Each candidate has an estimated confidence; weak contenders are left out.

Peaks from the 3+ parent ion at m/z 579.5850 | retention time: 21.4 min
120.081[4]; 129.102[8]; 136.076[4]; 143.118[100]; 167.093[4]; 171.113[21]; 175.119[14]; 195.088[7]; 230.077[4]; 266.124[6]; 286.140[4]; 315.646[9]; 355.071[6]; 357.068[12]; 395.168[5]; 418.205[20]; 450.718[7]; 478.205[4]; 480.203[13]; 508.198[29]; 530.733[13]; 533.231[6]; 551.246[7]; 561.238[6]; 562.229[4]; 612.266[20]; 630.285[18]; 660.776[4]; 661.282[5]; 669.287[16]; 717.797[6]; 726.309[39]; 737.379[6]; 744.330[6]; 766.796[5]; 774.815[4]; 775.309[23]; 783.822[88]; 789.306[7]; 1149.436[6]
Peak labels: y1 +R 175.119, y3 +NE 418.205, y4 +D 533.231, y5 +P 630.285, y5^2+ 315.646, y6 +N 744.330, y7^2+ +R 450.718, y8^2+ +C(+57.02) 530.733, y9^2+ +Y 612.266, y10^2+ +N 669.287, y11^2+ +N 726.309, y12^2+ +D 783.822, b2 +GL 171.113, b3 +D 286.140, y10-NH3^2+ 660.776, y11-NH3^2+ 717.797, y12-H2O^2+ 774.815, y12-NH3^2+ 775.309, a2 143.118, internal-DN 230.077, internal-YC(+57.02)R 480.203, Y immonium 136.076, y10-NH3^2+ isotope 661.282
Best candidate: GLDNNYC(+57.02)RNPDNER, probability 0.99
PTMs: carbamidomethylation on C7
Formula: C68H105N25O27S
Share of listed intensity explained: 78%
Taxon: Dicentrarchus labrax
Stretches of unproven order: G1-L2, N12-E13

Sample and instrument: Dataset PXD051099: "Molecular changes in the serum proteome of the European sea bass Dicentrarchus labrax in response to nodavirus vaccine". This one is from Dicentrarchus labrax. Sample details: material: blood serum. Digestion protease: trypsin. Instrument = Orbitrap Exploris 480.